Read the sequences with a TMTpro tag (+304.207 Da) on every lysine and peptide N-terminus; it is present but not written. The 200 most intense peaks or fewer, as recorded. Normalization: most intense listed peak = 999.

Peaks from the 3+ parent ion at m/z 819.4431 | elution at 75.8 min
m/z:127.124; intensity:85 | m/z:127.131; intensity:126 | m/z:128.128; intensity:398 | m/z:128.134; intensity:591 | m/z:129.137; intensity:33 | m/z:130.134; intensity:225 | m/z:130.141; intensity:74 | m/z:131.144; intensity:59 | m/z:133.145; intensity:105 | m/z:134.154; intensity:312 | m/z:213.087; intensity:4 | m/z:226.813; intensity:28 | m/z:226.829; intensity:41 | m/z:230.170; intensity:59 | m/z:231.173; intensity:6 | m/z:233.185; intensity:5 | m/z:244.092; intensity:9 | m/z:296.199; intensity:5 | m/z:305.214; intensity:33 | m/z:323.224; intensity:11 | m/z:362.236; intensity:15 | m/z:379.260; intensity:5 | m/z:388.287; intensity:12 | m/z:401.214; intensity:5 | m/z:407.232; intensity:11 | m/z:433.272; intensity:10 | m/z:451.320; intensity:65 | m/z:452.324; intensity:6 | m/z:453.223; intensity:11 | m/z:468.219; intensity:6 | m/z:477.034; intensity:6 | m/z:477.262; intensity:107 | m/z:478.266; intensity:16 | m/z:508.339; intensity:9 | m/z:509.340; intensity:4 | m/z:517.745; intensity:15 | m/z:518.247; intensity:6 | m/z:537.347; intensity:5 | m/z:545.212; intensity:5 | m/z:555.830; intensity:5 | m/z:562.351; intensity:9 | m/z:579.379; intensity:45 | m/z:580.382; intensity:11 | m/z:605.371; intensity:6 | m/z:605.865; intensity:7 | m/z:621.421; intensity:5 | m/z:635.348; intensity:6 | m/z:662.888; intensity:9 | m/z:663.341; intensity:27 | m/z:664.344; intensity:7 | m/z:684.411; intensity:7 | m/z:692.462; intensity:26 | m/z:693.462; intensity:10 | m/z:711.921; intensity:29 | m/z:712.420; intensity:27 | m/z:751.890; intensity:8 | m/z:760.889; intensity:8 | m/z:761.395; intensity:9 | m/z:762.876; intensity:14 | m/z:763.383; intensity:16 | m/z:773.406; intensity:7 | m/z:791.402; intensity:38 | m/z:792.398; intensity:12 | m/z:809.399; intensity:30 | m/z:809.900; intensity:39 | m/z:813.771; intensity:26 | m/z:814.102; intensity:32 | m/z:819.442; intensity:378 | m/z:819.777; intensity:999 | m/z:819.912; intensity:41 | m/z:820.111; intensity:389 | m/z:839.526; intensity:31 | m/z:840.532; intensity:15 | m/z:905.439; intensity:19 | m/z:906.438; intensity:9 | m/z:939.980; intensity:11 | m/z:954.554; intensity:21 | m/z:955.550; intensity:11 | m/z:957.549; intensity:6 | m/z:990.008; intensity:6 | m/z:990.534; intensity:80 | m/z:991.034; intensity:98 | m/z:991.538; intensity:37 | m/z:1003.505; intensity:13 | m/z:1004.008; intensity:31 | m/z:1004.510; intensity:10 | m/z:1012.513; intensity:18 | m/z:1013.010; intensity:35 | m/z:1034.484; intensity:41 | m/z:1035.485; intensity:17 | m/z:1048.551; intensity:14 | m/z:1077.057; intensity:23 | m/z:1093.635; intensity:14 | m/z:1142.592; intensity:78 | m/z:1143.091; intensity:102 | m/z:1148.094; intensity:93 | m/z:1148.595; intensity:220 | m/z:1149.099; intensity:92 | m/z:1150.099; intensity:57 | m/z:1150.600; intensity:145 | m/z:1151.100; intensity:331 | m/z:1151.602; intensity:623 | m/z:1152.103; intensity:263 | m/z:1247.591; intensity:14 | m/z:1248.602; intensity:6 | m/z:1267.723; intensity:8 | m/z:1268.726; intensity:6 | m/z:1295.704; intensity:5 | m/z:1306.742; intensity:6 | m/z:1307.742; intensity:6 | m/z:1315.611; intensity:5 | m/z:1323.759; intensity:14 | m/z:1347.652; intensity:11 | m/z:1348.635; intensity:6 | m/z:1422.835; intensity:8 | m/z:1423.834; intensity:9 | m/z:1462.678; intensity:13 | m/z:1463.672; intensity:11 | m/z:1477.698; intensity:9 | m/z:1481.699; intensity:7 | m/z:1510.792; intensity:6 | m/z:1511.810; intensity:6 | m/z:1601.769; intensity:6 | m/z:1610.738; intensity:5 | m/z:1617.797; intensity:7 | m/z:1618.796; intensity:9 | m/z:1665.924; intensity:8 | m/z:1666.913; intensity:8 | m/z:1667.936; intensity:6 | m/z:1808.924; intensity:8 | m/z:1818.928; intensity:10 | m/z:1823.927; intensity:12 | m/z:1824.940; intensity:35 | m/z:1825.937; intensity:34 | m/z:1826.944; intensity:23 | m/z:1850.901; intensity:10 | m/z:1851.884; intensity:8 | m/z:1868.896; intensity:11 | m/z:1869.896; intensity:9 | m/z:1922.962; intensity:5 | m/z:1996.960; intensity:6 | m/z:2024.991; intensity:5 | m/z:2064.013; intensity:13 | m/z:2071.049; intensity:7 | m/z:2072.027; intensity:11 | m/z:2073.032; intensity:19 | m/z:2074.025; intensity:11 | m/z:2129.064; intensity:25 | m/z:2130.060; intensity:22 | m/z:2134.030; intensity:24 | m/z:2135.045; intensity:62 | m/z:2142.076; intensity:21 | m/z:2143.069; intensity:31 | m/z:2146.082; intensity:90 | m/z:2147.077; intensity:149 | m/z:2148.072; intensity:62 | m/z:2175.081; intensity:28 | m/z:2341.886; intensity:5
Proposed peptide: GDWQNEVNVRDFIQK, probability 99%
PTMs: only the fixed ones
Formula: C97[13C]14H172N26[15N]4O32
Share of listed intensity explained: 59%
Cleavages seen: 14 of 14
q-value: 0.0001
Residues whose order the peaks leave open: none
Ions assigned: 451.320 y1; 579.379 y2; 692.462 y3; 839.526 y4; 954.554 y5; 555.830 y6²⁺; 605.371 y7²⁺; 1323.759 y8; 1422.835 y9; 711.921 y9²⁺; 1665.924 y11; 990.534 y13²⁺; 362.236 b1; 477.262 b2; 663.341 b3; 791.402 b4; 905.439 b5; 1034.484 b6; 1247.591 b8; 751.890 b10²⁺; 1617.797 b11; 809.399 b11²⁺; 1003.505 b14²⁺; 562.351 y2-NH3; 1093.635 y6-NH3; 1306.742 y8-NH3; 635.348 a3; 813.771 prec-NH3³⁺; 819.442 prec³⁺; 305.214 whole tag; 127.124 reporter ion; 127.131 reporter ion; 128.128 reporter ion; 128.134 reporter ion; 129.137 reporter ion; 130.134 reporter ion; 130.141 reporter ion; 131.144 reporter ion; 133.145 reporter ion; 134.154 reporter ion; 452.324 y1 isotope; 478.266 b2 isotope; 580.382 y2 isotope; 664.344 b3 isotope; 693.462 y3 isotope; 712.420 y9²⁺ isotope; 792.398 b4 isotope; 809.900 b11²⁺ isotope; 814.102 prec-NH3³⁺ isotope; 819.777 prec³⁺ isotope; 820.111 prec³⁺ 2nd isotope; 840.532 y4 isotope; 906.438 b5 isotope; 955.550 y5 isotope; 991.034 y13²⁺ isotope; 991.538 y13²⁺ 2nd isotope; 1004.008 b14²⁺ isotope; 1004.510 b14²⁺ 2nd isotope; 1035.485 b6 isotope; 1248.602 b8 isotope; 1307.742 y8-NH3 isotope; 1423.834 y9 isotope; 1618.796 b11 isotope

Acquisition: Cleaved with trypsin. Instrument = Orbitrap Fusion Lumos.